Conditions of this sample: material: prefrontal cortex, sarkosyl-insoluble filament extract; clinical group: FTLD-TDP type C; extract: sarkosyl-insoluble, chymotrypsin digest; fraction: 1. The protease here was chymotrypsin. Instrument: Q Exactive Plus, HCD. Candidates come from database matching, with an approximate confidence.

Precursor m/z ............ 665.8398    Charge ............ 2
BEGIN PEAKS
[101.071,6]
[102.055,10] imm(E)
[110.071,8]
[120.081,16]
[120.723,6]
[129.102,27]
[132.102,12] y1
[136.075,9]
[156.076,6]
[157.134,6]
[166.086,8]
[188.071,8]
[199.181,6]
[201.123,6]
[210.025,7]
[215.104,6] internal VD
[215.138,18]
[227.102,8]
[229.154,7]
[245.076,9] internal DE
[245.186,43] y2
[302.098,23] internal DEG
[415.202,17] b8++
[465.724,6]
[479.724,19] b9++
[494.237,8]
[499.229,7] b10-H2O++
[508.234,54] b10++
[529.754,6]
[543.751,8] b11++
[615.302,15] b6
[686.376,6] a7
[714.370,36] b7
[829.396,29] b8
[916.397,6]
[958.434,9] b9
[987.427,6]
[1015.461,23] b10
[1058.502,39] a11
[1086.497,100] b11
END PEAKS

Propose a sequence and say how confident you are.
C[Carbamidomethyl]ARGGIVDEGALL
Confidence: confident
Not ruled out: nothing close